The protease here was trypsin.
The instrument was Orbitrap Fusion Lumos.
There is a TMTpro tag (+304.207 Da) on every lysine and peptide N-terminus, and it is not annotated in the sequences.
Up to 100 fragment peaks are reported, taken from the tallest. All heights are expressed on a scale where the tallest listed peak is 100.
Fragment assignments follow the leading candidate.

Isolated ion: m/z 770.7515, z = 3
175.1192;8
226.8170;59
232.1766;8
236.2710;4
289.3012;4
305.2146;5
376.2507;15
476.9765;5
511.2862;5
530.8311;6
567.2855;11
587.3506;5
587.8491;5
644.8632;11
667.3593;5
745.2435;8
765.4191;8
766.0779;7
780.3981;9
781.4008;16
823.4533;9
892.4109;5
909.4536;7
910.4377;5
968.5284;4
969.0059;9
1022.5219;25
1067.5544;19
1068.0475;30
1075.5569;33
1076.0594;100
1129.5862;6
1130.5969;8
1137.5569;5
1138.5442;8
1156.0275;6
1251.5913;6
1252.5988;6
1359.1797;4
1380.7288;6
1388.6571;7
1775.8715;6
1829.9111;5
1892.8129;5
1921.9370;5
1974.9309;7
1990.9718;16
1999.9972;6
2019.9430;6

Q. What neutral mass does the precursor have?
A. By the relation M = (m/z − 1.00728) × 3, M is 2309.233 Da.

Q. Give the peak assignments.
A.
175.1192  y1 +R
567.2855  y5
780.3981  y7 +NV
909.4536  y8 +E
1022.5219  y9 +L
1137.5569  y10 +D
1251.5913  y11 +N
1388.6571  y12 +H
376.2507  b1 +A
587.3506  b6^2+
644.8632  b7^2+ +D
892.4109  y8-NH3
305.2146  cleaved tag
587.8491  b6^2+ isotope
1252.5988  y11 isotope

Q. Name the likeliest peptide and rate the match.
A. AGGKHNDLENVGYTAR
Conf.: 99%

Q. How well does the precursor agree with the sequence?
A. Theory gives m/z 770.7531; the error is then -2.0 ppm.

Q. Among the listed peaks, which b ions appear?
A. b1, b6 and b7.

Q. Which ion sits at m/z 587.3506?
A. m/z 587.3506 is identified as b6^2+, representing the first 6 residues (AGGKHN), charge 2+.

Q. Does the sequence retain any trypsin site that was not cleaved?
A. Yes: after K4 (1 in all).